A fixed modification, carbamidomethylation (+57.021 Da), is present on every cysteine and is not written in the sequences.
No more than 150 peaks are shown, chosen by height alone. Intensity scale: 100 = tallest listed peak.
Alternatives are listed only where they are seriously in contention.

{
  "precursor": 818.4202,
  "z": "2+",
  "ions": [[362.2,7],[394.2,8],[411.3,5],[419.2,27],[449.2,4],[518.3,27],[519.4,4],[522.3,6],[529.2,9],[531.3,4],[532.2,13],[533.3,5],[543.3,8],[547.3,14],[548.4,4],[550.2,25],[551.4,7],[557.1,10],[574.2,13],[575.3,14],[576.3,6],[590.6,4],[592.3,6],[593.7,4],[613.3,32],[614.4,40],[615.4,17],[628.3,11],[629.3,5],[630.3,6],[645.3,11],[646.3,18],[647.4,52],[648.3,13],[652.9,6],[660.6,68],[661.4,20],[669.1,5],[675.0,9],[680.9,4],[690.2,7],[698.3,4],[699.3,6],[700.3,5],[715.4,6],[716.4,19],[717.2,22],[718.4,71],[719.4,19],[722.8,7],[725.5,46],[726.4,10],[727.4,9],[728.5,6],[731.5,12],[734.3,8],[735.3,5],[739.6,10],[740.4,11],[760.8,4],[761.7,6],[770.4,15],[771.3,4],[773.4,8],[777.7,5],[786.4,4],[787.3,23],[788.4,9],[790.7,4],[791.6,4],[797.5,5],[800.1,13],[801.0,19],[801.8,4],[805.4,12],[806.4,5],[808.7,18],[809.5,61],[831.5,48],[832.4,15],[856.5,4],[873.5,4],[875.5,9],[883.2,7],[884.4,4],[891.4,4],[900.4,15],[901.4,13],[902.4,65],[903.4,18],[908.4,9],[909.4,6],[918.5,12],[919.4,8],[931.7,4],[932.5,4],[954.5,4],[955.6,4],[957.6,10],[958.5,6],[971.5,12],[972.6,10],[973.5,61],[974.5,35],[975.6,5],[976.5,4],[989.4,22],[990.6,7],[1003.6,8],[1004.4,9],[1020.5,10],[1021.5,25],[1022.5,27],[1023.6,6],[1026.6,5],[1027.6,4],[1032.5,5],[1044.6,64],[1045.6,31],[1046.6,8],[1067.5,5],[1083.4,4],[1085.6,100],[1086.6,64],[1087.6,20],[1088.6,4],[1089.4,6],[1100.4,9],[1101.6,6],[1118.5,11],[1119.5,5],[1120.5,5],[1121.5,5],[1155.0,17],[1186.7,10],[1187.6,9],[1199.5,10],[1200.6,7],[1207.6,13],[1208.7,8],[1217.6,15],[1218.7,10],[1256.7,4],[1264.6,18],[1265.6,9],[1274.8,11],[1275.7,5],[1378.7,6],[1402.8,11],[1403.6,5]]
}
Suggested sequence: SVANGYAAALAEVGQSK
Reliability: 99%
Competing matches: n/a
PTMs: none | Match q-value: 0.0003 | Protein: Uncharacterized protein (KP509_36G009700, A0A8T2QB01) | Organism: Ceratopteris richardii | Residues the ladder does not order: S1-V2, S16-K17
Marked peaks:
362.2	y3
411.3	b5-H2O
419.2	y4
518.3	y5
519.4	y5 M+1
574.2	b6-H2O
575.3	b6-NH3
576.3	b6-NH3 M+1
592.3	b6
630.3	y6-NH3
645.3	b7-H2O
646.3	b7-NH3
647.4	y6
648.3	y6 M+1
716.4	b8-H2O or y15-H2O++
718.4	y7
719.4	y7 M+1
725.5	y15++
734.3	b8
787.3	b9-H2O
805.4	b9
806.4	b9 M+1
809.5	p-H2O++
831.5	y8
832.4	y8 M+1
884.4	y9-H2O
900.4	b10-H2O
902.4	y9
903.4	y9 M+1
918.5	b10
919.4	b10 M+1
971.5	b11-H2O
973.5	y10
974.5	y10 M+1
989.4	b11
990.6	b11 M+1
1026.6	y11-H2O
1044.6	y11
1045.6	y11 M+1
1100.4	b12-H2O
1118.5	b12
1119.5	b12 M+1
1207.6	y12
1208.7	y12 M+1
1217.6	b13
1218.7	b13 M+1
1256.7	b14-H2O
1264.6	y13
1265.6	y13 M+1
1378.7	y14
1402.8	b15
1403.6	b15 M+1

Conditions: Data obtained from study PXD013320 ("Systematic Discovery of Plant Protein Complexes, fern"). The specimen is from Ceratopteris richardii. Sample conditions: run type: fraction series; material: frond extract; extract: native extract, size exclusion chromatography. Enzyme used for proteolysis: trypsin. The instrument in this experiment was Orbitrap Fusion. Fragment masses are of low resolution, good to about 0.5 m/z.